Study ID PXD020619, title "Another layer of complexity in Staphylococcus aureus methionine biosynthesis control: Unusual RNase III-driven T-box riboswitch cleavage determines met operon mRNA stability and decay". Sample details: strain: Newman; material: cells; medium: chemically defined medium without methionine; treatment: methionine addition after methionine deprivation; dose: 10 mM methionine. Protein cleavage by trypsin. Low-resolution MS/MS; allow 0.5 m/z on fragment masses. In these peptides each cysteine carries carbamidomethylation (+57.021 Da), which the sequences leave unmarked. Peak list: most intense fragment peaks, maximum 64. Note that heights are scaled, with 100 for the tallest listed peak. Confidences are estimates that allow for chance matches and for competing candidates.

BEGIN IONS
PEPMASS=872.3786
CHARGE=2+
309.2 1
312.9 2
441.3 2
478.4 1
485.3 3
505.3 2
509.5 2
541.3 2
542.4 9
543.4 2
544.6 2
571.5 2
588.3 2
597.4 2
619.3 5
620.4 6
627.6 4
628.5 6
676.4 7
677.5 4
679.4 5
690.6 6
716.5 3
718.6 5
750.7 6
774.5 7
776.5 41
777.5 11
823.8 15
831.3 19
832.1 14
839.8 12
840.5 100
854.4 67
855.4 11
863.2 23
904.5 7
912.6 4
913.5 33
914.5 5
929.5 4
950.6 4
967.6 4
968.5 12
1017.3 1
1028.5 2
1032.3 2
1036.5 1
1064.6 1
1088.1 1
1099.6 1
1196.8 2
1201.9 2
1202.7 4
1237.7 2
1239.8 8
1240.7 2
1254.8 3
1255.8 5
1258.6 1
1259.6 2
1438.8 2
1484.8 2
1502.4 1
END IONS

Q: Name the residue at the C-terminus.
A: R = arginine.

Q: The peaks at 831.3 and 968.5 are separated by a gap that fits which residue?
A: A difference of 137.2 is observed; it matches histidine (H), residue mass 137.1.

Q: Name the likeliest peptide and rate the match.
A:
1. GSVM[Oxidation]NPNDHPHGGGEGR[Label:13C(6)15N(4)] (prob. 99%)

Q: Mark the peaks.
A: 485.3 [y5], 505.3 [b5], 542.4 [y6], 543.4 [y6 iso1], 620.4 [y12++], 679.4 [y7], 716.5 [b7], 776.5 [y8], 777.5 [y8 iso1], 831.3 [b8], 863.2 [p-H2O++], 913.5 [y9], 914.5 [y9 iso1], 950.6 [b9-H2O], 968.5 [b9], 1028.5 [y10], 1202.7 [b11], 1239.8 [y12], 1240.7 [y12 iso1], 1259.6 [b12], 1484.8 [b15-H2O]

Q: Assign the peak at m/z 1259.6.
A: What appears at m/z 1259.6 is b12, namely the first 12 residues (GSVMNPNDHPHG), charge 1+.

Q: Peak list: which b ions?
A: b5, b7, b8, b9, b11 and b12.

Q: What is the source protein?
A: Large ribosomal subunit protein uL2 (rplB, A6QJ89), residues 222 to 238.

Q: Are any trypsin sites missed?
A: The peptide contains none.